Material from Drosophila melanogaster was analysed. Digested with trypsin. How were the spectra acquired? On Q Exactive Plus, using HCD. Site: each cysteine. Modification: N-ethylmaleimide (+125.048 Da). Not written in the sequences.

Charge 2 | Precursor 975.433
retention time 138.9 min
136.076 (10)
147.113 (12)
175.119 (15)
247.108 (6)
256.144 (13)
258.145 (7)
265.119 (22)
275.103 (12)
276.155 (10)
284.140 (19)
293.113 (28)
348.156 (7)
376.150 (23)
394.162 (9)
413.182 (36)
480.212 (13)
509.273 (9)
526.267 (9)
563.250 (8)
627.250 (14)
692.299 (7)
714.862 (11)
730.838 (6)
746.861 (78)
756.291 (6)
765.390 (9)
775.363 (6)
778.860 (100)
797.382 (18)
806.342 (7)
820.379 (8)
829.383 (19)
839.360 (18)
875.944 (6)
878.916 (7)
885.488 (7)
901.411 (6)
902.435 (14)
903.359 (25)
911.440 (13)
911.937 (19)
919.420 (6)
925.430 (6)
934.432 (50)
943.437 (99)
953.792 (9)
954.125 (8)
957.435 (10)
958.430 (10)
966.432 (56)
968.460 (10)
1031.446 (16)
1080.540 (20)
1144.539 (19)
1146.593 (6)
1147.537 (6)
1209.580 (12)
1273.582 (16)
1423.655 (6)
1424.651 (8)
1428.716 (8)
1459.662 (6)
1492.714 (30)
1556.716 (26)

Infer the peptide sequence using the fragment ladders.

Precursor m/z = 975.433, charge = 2+, neutral mass = 1948.851 Da.

Stepping through the y ions from the C-terminus, beginning from water plus a proton (19.018):
y1 147.113: +128.095 = K
y2 276.155: +129.042 = E
y4 480.212: +204.057 = perhaps G + M(+15.99) (order unknown)
y5 627.250: +147.038 = M(+15.99)
y6 756.291: +129.041 = E
y7 903.359: +147.068 = F
y8 1031.446: +128.087 = K
y9 1144.539: +113.093 = L/I
y10 1273.582: +129.043 = E
y11 1459.662: +186.080 = W
y12 1556.716: +97.054 = P
Remaining mass between the last y ion and MH+: 393.14 = residues left unassigned

Here is the b series, read from the N-terminus and starting from a proton (1.007):
b2 293.113: +292.106 = perhaps E + Y (order unknown)
b3 394.162: +101.049 = T
b 806.342: +412.180 = residues left unassigned
b 919.420: +113.078 = L/I

Sequence with mass gaps: [292.106 Da]TPWELKFEM[Oxidation][204.057 Da]EK. L = Leu or Ile.

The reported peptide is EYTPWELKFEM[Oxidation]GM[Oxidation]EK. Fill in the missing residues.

EY accounts for the 292.106 gap (calc. 292.106).
GM[Oxidation] accounts for the 204.057 gap (calc. 204.057).
Its calculated mass is 1948.859 Da, and the precursor gives 1948.851.

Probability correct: 99%
Peak labels:
| m/z | ion |
|---|---|
| 136.076 | imm Y |
| 147.113 | y1+ |
| 256.144 | int PW-CO |
| 258.145 | y2-H2O+ |
| 265.119 | a2+ |
| 275.103 | b2-H2O+ |
| 276.155 | y2+ |
| 284.140 | int PW |
| 293.113 | b2+ |
| 376.150 | b3-H2O+ |
| 394.162 | b3+ |
| 413.182 | int PWE |
| 480.212 | y4+ |
| 526.267 | int PWEL |
| 563.250 | y5-CH4SO+ |
| 627.250 | y5+ |
| 746.861 | y12-CH4SO++ |
| 756.291 | y6+ |
| 778.860 | y12++ |
| 797.382 | y13-CH4SO++ |
| 806.342 | b6+ |
| 820.379 | y13-H2O++ |
| 829.383 | y13++ |
| 839.360 | y7-CH4SO+ |
| 901.411 | b7-H2O+ |
| 903.359 | y7+ |
| 919.420 | b7+ |
| 943.437 | parent-CH4SO++ |
| 966.432 | parent-H2O++ |
| 1031.446 | y8+ |
| 1080.540 | y9-CH4SO+ |
| 1144.539 | y9+ |
| 1209.580 | y10-CH4SO+ |
| 1273.582 | y10+ |
| 1459.662 | y11+ |
| 1492.714 | y12-CH4SO+ |
| 1556.716 | y12+ |